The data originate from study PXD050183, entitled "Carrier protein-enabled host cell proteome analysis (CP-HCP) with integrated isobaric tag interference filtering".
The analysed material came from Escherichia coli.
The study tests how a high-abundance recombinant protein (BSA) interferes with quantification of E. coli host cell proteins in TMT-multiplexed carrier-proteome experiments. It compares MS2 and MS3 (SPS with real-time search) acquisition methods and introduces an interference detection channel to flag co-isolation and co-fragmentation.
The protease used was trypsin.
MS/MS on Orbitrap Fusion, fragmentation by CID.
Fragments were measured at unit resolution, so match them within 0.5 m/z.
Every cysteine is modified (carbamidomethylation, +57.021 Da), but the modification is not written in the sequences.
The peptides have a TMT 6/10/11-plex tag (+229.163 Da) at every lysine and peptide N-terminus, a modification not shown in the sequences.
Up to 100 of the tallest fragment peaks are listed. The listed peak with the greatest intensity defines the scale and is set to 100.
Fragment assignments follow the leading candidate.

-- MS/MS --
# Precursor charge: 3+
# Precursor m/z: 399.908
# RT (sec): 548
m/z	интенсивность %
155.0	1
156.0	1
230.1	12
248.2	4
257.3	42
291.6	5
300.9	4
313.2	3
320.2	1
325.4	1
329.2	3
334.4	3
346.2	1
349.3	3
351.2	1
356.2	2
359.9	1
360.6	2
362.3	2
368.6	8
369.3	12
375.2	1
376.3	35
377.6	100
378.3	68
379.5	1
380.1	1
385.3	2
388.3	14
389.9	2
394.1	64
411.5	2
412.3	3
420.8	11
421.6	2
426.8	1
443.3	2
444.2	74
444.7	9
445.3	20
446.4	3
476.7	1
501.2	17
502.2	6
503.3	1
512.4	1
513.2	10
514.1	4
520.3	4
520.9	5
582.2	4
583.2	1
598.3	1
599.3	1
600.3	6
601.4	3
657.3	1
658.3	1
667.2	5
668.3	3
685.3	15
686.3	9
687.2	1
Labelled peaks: {"y_1+": 376.3, "y_2+": 513.2, "y_2++": 257.3, "y_3+": 600.3, "y_4++": 349.3, "y_5++": 377.6, "b_1+": 329.2, "b_2+": 444.2, "b_3+": 501.2, "b_5+": 685.3, "y_3-H2O+": 582.2, "parent-H2O+++": 394.1, "b_3+ isotope": 502.2, "y_2+ isotope": 514.1, "y_3-H2O+ isotope": 583.2, "y_3+ isotope": 601.4}
Top candidate: VDGPSHK 99%
Modified residues: only the fixed ones | Formula: C47[13C]8H90N12[15N]2O15 | Share of listed intensity explained: 62% | Bond coverage: 6 of 6 | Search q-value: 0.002 | Protein match: Glyceraldehyde-3-phosphate dehydrogenase A (gapA, P0A9B4) | Observed mass: 1196.702 Da | Termini: one end was not made by the enzyme | Order not fixed by the main ion series: none